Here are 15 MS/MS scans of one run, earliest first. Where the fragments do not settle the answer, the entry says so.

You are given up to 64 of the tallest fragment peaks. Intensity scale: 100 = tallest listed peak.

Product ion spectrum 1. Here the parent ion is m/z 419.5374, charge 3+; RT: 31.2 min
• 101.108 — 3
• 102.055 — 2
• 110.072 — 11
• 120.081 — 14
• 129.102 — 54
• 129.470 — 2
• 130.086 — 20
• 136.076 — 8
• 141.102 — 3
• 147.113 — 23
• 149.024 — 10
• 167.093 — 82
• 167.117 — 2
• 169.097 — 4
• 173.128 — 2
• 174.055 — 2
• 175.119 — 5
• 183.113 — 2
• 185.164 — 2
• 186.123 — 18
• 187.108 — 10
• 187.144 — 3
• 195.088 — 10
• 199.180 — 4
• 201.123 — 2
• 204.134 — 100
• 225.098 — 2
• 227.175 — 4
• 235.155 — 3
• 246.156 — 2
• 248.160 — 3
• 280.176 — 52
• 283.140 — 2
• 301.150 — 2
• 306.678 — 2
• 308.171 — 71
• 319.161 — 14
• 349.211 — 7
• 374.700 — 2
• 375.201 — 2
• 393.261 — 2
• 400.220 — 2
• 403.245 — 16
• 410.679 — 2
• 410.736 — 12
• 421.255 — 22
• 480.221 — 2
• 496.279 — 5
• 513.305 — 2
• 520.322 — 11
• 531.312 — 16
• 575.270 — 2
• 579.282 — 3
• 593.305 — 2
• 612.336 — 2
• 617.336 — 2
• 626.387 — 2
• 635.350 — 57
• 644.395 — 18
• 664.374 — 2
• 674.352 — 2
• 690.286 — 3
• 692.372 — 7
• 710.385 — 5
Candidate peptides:
* KETTDDAFTTK: 90%
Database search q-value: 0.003
Precursor neutral mass: 1255.590 Da
Fragment ions: 101.108 is a1; 102.055 is Imm-E; 120.081 is Imm-F; 129.102 is y1-H2O; 130.086 is y1-NH3; 147.113 is y1; 248.160 is y2; 349.211 is y3; 496.279 is y4; 575.270 is b5; 690.286 is b6

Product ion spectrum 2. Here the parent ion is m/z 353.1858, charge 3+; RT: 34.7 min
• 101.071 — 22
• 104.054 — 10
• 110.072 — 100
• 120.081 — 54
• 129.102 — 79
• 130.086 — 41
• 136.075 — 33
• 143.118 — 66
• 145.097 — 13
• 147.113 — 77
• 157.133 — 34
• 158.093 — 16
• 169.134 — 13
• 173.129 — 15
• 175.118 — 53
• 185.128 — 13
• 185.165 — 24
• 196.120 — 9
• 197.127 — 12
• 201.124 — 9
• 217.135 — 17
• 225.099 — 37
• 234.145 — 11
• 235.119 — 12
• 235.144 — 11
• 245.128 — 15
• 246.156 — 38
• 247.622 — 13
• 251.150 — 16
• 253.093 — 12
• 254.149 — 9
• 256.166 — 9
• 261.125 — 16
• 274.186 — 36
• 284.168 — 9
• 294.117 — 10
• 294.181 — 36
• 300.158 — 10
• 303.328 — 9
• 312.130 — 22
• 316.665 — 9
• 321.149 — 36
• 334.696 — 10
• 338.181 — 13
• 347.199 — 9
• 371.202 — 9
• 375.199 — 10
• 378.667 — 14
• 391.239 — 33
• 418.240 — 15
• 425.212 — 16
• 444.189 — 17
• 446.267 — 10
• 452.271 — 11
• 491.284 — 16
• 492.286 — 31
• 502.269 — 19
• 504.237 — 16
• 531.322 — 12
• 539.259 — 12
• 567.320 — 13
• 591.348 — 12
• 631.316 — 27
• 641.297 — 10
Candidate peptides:
* SSHLNQPFK: 99%
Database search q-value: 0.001
Precursor neutral mass: 1056.536 Da
Fragment ions: 101.071 is Imm-Q; 110.072 is Imm-H; 120.081 is Imm-F; 129.102 is y1-H2O; 130.086 is y1-NH3; 147.113 is y1; 196.120 is y3^2; 261.125 is b5-H2O^2; 294.117 is b3-H2O; 294.181 is y2; 312.130 is b3; 338.181 is int. SHL; 425.212 is b4; 502.269 is y4-NH3; 539.259 is b5

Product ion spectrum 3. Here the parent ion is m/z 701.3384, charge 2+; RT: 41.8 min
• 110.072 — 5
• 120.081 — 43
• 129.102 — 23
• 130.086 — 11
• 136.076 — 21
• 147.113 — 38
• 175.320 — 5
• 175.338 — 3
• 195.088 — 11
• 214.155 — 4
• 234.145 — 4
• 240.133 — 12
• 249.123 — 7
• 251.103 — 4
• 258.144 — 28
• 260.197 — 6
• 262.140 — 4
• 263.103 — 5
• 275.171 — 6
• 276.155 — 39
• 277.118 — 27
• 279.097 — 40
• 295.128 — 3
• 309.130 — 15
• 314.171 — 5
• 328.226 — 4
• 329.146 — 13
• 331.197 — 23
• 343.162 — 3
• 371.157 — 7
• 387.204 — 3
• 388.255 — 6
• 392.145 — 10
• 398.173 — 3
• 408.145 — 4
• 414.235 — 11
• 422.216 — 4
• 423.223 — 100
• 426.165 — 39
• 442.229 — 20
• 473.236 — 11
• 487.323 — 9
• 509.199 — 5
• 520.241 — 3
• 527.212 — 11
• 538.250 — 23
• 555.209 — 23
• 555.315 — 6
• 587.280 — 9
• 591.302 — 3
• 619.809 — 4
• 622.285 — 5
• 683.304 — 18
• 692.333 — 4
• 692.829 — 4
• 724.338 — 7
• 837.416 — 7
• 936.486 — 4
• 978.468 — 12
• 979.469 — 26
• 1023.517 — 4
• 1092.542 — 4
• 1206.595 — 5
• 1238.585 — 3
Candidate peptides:
* YGGTSVLHNPNDK: 99%
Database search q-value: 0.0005
Precursor neutral mass: 1400.662 Da
Fragment ions: 110.072 is Imm-H; 129.102 is y1-H2O; 130.086 is y1-NH3; 136.076 is Imm-Y; 147.113 is y1; 262.140 is y2; 473.236 is y4; 587.280 is y5; 591.302 is y11^2; 619.809 is y12^2; 692.333 is p-H2O^2; 692.829 is p-NH3^2; 724.338 is y6; 837.416 is y7; 936.486 is y8; 1023.517 is y9

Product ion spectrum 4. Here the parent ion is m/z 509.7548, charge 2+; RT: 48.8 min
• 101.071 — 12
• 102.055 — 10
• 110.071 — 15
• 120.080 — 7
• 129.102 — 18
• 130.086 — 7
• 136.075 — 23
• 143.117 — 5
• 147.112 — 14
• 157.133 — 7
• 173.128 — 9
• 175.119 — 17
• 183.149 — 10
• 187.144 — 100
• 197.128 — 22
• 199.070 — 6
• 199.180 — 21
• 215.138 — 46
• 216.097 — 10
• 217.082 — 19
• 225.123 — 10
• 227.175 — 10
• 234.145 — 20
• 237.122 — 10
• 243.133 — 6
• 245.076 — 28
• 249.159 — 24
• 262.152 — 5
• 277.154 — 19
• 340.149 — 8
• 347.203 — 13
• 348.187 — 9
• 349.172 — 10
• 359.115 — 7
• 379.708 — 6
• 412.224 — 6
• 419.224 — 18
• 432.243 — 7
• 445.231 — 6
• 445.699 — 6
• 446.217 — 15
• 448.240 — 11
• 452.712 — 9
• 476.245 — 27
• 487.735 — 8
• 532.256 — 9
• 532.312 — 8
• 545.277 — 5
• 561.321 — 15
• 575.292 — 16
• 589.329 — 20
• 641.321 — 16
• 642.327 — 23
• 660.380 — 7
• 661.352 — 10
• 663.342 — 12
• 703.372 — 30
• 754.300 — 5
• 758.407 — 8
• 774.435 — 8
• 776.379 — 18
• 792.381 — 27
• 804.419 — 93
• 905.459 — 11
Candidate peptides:
* DENVIVDSK: 90%
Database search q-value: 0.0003
Precursor neutral mass: 1017.495 Da
Fragment ions: 102.055 is Imm-E; 129.102 is y1-H2O; 130.086 is y1-NH3; 147.112 is y1; 217.082 is a2; 234.145 is y2; 245.076 is b2; 349.172 is y3; 359.115 is b3; 448.240 is y4; 561.321 is y5; 660.380 is y6; 774.435 is y7

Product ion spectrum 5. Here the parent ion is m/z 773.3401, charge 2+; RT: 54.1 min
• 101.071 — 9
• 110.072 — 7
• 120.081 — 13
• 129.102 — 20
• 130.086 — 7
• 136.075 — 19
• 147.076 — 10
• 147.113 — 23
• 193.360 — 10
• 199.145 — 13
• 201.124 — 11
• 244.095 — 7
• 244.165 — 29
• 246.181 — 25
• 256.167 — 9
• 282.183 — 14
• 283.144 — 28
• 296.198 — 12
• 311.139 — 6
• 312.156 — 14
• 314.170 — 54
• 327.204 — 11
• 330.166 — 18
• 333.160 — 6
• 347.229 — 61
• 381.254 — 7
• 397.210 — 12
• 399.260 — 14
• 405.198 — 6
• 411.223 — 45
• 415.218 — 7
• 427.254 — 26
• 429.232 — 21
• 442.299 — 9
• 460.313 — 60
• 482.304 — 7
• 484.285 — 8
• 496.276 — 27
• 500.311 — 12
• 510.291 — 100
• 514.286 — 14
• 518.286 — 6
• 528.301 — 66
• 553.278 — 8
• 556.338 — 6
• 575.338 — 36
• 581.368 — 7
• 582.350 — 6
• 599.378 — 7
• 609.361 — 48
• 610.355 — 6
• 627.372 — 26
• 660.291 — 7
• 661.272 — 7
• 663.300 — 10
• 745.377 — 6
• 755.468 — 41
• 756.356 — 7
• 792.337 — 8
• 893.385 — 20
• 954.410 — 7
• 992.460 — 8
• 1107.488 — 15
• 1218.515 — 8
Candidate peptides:
* FYQDVTETNGEDK: 90%
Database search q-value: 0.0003
Precursor neutral mass: 1544.666 Da
Fragment ions: 101.071 is Imm-Q; 120.081 is Imm-F; 129.102 is y1-H2O; 130.086 is y1-NH3; 136.075 is Imm-Y; 147.113 is y1; 283.144 is a2; 311.139 is b2; 663.300 is y6; 792.337 is y7; 893.385 is y8; 992.460 is y9; 1107.488 is y10; 1218.515 is y11-NH3

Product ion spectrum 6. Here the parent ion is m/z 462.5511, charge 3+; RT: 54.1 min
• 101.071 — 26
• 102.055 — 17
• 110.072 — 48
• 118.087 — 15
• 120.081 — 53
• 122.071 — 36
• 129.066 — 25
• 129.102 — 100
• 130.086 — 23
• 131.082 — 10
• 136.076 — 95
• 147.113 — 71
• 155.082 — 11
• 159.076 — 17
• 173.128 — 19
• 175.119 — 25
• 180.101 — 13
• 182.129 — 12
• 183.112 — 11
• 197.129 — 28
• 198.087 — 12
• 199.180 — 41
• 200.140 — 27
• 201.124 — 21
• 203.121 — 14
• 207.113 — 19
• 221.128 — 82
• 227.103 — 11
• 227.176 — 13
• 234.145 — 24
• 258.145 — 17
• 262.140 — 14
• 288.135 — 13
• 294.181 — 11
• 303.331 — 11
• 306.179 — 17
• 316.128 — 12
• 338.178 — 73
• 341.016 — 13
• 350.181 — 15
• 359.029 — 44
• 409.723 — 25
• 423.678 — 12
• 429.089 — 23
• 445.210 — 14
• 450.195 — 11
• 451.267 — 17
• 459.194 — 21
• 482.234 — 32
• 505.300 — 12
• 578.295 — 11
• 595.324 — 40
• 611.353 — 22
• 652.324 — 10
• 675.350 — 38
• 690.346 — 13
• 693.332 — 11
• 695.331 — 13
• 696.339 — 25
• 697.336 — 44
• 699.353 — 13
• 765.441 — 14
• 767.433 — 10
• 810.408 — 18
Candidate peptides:
* TGGTQTDLFTC[+57.0215]GK: 70%
Precursor neutral mass: 1384.631 Da
Fragment ions: 101.071 is Imm-Q; 120.081 is Imm-F; 129.102 is y1-H2O; 130.086 is y1-NH3; 131.082 is a2; 147.113 is y1; 159.076 is b2; 198.087 is b3-H2O; 445.210 is b5

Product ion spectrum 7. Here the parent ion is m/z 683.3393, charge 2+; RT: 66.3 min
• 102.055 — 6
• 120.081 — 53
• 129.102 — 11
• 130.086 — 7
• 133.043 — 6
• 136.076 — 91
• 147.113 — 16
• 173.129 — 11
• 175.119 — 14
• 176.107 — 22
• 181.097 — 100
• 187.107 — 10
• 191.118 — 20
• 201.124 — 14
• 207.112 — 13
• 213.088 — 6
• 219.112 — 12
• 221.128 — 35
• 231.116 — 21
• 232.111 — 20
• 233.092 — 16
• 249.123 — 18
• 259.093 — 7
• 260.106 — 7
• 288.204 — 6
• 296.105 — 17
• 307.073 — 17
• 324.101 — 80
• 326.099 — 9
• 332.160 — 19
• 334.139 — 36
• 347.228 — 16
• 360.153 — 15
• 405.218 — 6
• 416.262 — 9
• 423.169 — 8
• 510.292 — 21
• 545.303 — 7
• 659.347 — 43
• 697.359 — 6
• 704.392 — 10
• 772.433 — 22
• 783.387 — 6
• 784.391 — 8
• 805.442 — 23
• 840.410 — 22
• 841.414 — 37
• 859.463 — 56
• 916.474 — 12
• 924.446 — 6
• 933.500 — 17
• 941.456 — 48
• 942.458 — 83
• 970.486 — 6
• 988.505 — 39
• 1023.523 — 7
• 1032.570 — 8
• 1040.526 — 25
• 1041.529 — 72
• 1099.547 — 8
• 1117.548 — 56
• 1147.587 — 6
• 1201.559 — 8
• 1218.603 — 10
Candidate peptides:
* FTEESINEQIR: 99%
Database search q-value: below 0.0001
Precursor neutral mass: 1364.664 Da
Fragment ions: 102.055 is Imm-E; 120.081 is Imm-F; 175.119 is y1; 221.128 is a2; 249.123 is b2; 288.204 is y2; 360.153 is b3-H2O; 416.262 is y3; 545.303 is y4; 659.347 is y5; 772.433 is y6; 859.463 is y7; 970.486 is y8-H2O; 988.505 is y8; 1099.547 is y9-H2O; 1117.548 is y9; 1201.559 is y10-NH3; 1218.603 is y10
Likely interfering peptide: YC[+57.0215]VTGSADYSIK, 2+, precursor 682.31. Ions: 147.113 is y1; 324.101 is b2; 347.228 is y3; 423.169 is b3; 510.292 is y4; 783.387 is y7; 840.410 is y8; 941.456 is y9; 1040.526 is y10

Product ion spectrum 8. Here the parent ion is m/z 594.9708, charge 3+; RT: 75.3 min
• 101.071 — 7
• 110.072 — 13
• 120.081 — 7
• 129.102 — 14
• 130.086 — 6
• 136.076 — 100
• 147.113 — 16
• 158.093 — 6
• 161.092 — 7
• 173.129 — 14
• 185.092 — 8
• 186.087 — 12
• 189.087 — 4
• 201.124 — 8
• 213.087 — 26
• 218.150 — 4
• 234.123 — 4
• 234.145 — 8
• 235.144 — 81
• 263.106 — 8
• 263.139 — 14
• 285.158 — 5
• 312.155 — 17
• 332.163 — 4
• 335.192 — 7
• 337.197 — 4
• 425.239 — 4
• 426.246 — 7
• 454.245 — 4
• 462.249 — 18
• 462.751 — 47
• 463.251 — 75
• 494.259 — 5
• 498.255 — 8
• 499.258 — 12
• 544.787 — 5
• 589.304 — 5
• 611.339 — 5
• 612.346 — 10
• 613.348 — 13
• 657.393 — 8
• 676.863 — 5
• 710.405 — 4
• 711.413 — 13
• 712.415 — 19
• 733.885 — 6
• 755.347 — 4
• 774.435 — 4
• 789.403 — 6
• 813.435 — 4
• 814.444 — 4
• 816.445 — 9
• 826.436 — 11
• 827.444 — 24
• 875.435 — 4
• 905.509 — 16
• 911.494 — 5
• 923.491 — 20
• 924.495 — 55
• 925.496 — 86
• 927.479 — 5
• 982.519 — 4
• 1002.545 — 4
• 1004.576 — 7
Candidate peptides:
* TSQNGAEIAHSLENIAK: 90%
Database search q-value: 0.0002
Precursor neutral mass: 1781.891 Da
Fragment ions: 101.071 is Imm-Q; 110.072 is Imm-H; 129.102 is y1-H2O; 130.086 is y1-NH3; 147.113 is y1; 161.092 is a2; 189.087 is b2; 201.124 is y2-NH3; 218.150 is y2; 676.863 is y13^2; 733.885 is y14^2; 774.435 is y7; 789.403 is y15-NH3^2; 911.494 is y8

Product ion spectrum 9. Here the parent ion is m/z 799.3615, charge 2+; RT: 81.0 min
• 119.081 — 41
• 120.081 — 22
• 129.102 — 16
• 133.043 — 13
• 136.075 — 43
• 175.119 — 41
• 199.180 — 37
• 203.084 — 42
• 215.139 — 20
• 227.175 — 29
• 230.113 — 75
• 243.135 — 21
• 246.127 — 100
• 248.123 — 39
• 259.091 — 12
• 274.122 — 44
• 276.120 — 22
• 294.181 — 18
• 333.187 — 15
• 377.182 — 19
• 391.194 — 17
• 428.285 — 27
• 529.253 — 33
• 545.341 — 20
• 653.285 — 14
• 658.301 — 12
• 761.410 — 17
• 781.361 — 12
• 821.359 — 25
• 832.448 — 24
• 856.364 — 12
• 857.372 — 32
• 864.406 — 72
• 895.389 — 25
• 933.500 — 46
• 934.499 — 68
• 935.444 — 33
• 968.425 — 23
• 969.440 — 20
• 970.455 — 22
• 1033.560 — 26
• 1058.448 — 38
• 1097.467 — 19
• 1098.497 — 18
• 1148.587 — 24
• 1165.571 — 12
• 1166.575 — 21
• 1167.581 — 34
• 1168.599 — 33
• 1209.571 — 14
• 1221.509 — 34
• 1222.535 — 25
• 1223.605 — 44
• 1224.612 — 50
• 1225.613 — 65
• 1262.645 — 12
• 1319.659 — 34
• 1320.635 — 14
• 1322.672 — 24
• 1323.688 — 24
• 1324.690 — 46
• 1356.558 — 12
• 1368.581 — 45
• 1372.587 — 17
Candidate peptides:
* LINC[+57.0215]EFYEPC[+57.0215]PR: 90%
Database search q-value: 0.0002
Precursor neutral mass: 1596.708 Da
Fragment ions: 120.081 is Imm-F; 133.043 is Imm-C(cam); 136.075 is Imm-Y; 175.119 is y1; 199.180 is a2; 227.175 is b2; 529.253 is y4; 658.301 is y5; 821.359 is y6; 968.425 is y7; 1097.467 is y8

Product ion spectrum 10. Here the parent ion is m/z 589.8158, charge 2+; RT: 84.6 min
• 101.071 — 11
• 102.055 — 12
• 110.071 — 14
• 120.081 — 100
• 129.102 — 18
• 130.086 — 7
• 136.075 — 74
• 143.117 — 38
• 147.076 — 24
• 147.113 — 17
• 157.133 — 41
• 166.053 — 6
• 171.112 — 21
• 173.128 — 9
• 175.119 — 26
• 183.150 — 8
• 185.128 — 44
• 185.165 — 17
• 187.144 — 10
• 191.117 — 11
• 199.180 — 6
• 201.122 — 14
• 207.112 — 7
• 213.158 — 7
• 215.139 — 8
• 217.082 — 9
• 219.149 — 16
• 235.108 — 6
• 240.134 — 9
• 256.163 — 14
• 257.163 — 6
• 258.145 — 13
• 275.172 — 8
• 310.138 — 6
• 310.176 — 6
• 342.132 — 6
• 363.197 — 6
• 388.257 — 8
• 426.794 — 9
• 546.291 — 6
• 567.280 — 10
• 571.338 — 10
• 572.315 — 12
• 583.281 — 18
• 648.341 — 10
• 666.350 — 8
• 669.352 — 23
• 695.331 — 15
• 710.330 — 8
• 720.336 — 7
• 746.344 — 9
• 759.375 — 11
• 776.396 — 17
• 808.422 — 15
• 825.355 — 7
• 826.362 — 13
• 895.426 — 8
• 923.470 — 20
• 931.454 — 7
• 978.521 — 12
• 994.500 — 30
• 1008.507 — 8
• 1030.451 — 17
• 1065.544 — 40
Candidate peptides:
* IAAFQEMLQK: 99%
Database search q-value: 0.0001
Precursor neutral mass: 1177.617 Da
Fragment ions: 101.071 is Imm-Q; 102.055 is Imm-E; 120.081 is Imm-F; 129.102 is y1-H2O; 130.086 is y1-NH3; 147.113 is y1; 157.133 is a2; 185.128 is b2; 256.163 is b3; 257.163 is y2-H2O; 258.145 is y2-NH3; 275.172 is y2; 388.257 is y3; 648.341 is y5; 759.375 is y6-NH3; 776.396 is y6; 923.470 is y7; 994.500 is y8; 1065.544 is y9

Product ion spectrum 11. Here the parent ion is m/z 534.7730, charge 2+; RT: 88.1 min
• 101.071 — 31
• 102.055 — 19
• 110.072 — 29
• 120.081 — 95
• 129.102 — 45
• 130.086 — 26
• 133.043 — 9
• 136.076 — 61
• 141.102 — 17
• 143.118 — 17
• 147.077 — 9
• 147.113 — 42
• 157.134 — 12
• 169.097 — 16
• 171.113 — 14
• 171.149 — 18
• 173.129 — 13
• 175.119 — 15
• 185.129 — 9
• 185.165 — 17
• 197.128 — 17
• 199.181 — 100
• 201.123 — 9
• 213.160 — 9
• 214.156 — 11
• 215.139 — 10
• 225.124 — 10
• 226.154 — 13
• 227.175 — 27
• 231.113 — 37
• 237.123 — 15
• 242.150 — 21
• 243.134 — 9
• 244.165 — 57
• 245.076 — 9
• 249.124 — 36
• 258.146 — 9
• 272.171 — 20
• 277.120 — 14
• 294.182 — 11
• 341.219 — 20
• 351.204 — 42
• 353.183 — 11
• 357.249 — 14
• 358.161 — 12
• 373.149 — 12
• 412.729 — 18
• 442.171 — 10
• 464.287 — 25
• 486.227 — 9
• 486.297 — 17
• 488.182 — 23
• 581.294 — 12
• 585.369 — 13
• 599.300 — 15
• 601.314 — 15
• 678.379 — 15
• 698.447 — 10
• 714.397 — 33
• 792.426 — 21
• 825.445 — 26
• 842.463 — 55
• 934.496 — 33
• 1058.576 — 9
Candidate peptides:
* EFNDVIGFK: 99%
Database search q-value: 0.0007
Precursor neutral mass: 1067.531 Da
Fragment ions: 102.055 is a1; 120.081 is Imm-F; 129.102 is y1-H2O; 130.086 is y1-NH3; 147.113 is y1; 249.124 is a2; 277.120 is b2; 294.182 is y2; 351.204 is y3; 373.149 is b3-H2O; 464.287 is y4; 488.182 is b4-H2O; 678.379 is y6; 792.426 is y7

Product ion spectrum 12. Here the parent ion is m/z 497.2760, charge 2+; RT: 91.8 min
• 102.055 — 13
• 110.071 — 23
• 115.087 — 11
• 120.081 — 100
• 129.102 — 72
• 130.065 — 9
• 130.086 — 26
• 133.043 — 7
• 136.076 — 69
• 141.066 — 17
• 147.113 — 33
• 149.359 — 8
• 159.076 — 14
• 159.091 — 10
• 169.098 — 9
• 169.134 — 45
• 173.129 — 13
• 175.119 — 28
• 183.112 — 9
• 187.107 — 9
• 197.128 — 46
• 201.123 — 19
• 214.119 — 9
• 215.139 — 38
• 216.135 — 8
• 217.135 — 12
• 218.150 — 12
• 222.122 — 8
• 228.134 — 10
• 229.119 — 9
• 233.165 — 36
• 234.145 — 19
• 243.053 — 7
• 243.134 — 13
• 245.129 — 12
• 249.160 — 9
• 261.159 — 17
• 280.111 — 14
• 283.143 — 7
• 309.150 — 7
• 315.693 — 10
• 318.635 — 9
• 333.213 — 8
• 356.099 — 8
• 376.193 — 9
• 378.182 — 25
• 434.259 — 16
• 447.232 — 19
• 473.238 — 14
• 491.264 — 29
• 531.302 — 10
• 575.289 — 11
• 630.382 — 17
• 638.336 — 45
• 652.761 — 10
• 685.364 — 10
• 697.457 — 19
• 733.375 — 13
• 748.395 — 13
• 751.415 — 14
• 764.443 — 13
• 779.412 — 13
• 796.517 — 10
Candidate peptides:
* ELIFLC[+57.0215]AK: 99%
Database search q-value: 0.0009
Precursor neutral mass: 992.537 Da
Fragment ions: 102.055 is a1; 120.081 is Imm-F; 129.102 is y1-H2O; 130.086 is y1-NH3; 133.043 is Imm-C(cam); 147.113 is y1; 201.123 is y2-NH3; 215.139 is a2; 218.150 is y2; 243.134 is b2; 378.182 is y3; 491.264 is y4; 638.336 is y5; 751.415 is y6

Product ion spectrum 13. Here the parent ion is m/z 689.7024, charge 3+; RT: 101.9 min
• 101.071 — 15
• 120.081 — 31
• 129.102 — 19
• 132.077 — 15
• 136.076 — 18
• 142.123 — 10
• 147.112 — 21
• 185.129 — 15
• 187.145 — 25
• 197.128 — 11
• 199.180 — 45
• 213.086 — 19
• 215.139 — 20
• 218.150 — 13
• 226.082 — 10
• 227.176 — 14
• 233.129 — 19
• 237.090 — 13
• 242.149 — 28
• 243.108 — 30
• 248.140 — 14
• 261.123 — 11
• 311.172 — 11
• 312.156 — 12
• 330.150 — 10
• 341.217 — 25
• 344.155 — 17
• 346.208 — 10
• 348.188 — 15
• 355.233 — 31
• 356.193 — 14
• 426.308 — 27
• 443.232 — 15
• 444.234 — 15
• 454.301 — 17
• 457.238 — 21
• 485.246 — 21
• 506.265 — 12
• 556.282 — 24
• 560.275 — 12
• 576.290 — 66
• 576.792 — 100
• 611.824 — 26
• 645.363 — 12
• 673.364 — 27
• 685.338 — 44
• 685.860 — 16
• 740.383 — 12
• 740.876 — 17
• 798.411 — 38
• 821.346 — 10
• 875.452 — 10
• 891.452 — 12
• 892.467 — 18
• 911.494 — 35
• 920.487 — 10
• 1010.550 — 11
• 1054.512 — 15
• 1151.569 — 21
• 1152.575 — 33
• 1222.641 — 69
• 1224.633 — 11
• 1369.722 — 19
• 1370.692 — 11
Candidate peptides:
* ITNQLQFPDVLLEAHSNK: 99%
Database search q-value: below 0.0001
Precursor neutral mass: 2066.085 Da
Fragment ions: 101.071 is Imm-Q; 120.081 is Imm-F; 129.102 is y1-H2O; 147.112 is y1; 187.145 is a2; 197.128 is b2-H2O; 215.139 is b2; 311.172 is b3-H2O; 312.156 is b3-NH3; 344.155 is int. TNQ; 348.188 is y3; 356.193 is int. NQL; 457.238 is b4; 485.246 is y4; 556.282 is y5; 611.824 is y11^2; 740.383 is y13-H2O^2; 740.876 is y13-NH3^2; 798.411 is y7; 911.494 is y8; 1010.550 is y9; 1222.641 is y11; 1369.722 is y12

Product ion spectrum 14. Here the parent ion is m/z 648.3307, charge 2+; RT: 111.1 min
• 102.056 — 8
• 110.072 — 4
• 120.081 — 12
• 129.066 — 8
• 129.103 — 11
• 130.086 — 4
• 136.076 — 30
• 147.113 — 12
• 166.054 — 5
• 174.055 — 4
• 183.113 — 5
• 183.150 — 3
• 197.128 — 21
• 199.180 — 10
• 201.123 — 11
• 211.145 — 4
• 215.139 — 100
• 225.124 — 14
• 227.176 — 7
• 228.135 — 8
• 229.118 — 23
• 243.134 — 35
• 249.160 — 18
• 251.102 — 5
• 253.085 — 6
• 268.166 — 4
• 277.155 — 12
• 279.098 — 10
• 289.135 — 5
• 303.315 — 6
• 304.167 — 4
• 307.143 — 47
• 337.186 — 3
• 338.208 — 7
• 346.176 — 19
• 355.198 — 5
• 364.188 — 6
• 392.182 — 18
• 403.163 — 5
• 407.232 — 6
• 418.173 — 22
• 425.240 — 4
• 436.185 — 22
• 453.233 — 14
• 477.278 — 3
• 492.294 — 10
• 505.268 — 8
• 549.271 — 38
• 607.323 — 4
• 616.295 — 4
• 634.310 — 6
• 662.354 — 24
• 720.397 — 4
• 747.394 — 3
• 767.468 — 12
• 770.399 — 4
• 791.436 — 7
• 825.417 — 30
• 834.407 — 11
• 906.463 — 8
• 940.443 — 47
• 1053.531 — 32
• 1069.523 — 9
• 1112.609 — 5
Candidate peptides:
* EIIDYLLEC[+57.0215]K: 99%
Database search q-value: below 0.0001
Precursor neutral mass: 1294.647 Da
Fragment ions: 102.056 is a1; 129.103 is y1-H2O; 130.086 is y1-NH3; 136.076 is Imm-Y; 147.113 is y1; 199.180 is int. II-CO; 201.123 is int. ID-CO; 215.139 is a2; 225.124 is b2-H2O; 227.176 is int. II; 229.118 is int. ID; 243.134 is b2; 249.160 is int. YL-CO; 251.102 is int. DY-CO; 277.155 is int. YL; 279.098 is int. DY; 289.135 is y2-H2O; 307.143 is y2; 338.208 is b3-H2O; 392.182 is int. IDY; 403.163 is int. LEC[+57.0215]; 418.173 is y3-H2O; 436.185 is y3; 453.233 is b4-H2O; 505.268 is int. IIDY; 549.271 is y4; 616.295 is b5-H2O; 634.310 is b5; 662.354 is y5; 747.394 is b6; 825.417 is y6; 940.443 is y7; 1053.531 is y8

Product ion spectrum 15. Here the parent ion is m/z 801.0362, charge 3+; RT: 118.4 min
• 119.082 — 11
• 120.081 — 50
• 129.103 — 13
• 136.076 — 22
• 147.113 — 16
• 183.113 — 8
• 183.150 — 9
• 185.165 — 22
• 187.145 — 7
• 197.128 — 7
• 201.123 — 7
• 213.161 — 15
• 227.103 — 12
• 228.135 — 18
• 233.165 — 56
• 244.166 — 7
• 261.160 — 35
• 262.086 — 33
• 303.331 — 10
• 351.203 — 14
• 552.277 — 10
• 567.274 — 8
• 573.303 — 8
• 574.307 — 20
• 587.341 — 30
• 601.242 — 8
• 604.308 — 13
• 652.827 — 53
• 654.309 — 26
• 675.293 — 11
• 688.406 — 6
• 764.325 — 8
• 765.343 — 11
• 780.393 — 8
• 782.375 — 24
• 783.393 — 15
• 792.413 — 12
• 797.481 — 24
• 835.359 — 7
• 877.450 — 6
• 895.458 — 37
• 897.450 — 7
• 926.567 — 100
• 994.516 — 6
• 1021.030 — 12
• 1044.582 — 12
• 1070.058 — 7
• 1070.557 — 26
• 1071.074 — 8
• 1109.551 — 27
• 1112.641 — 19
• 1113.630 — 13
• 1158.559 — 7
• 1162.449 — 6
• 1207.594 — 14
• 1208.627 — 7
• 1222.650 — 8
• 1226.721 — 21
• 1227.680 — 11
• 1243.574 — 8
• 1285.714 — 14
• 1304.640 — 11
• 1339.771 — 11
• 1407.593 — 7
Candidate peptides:
* INEEDYAENTLDVLQSTDGFK: 99%
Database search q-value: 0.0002
Precursor neutral mass: 2400.087 Da
Fragment ions: 120.081 is Imm-F; 129.103 is y1-H2O; 136.076 is Imm-Y; 147.113 is y1; 228.135 is b2; 351.203 is y3; 567.274 is y5; 601.242 is b5; 654.309 is y6; 764.325 is b6; 765.343 is y7-NH3; 782.375 is y7; 835.359 is b7; 877.450 is y8-H2O; 895.458 is y8; 994.516 is y9; 1109.551 is y10; 1162.449 is b10-NH3; 1222.650 is y11; 1407.593 is b12

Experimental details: The protease used was trypsin. The spectra were recorded with HCD fragmentation.